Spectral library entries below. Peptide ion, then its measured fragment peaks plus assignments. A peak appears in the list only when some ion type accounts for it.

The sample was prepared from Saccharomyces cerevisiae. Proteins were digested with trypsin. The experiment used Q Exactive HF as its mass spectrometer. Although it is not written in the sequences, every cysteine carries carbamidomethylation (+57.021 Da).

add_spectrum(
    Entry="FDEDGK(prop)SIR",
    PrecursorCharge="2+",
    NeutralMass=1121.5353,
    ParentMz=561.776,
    mzs=[120.08, 173.13, 175.12, 201.12, 235.11, 245.08, 263.10, 288.20, 358.21, 375.24, 559.35, 616.38, 731.41, 842.44, 860.45, 975.48],
    intensities=[100, 2, 20, 3, 22, 6, 21, 6, 2, 18, 2, 57, 43, 16, 53, 49],
    ann=["immonium F", "int. SI-CO", "y1+", "int. SI", "a2+", "int. DE", "b2+", "y2+", "y3-NH3+", "y3+", "y4+", "y5+", "y6+", "y7-H2O+", "y7+", "y8+"]
)
Estimated confidence: very likely, 90%